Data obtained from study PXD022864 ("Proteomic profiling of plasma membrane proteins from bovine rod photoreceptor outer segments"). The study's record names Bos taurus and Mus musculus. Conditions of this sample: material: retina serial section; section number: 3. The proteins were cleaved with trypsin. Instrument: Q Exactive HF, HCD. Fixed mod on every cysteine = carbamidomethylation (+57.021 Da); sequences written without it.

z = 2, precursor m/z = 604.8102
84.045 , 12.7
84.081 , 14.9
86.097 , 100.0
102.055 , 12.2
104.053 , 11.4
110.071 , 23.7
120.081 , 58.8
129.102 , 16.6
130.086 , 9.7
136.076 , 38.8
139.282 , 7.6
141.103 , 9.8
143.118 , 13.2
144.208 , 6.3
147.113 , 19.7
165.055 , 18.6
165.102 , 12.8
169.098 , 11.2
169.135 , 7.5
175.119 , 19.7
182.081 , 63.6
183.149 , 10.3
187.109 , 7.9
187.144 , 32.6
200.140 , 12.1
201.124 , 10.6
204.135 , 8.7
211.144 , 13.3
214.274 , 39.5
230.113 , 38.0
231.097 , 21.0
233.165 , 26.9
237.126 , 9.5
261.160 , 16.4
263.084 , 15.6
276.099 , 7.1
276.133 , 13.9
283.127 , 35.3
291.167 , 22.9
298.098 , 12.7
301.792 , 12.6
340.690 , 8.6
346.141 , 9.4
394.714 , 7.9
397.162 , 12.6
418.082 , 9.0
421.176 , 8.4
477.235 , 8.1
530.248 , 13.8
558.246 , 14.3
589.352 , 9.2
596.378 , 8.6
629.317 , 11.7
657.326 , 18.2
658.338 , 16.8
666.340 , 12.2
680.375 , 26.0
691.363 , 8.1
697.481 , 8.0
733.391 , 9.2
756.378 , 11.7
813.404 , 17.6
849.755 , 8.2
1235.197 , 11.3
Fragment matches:
y1	182.08
y2	283.13
y7++	394.71
b2	261.16
b4	558.25
b5	657.33
b6	756.38
b7	813.40
a2	233.17
a4	530.25
a5	629.32
internal-CHV	397.16
imm L/I	86.10
imm H	110.07
imm F	120.08
imm Y	136.08
Call: FICHVVGITY (confident, 99%)
PTMs: only the fixed ones; Elemental formula: C57H85N13O14S; Monoisotopic mass: 1207.6060 Da; Precursor mass error: -0.1 ppm; Matched intensity: 42%; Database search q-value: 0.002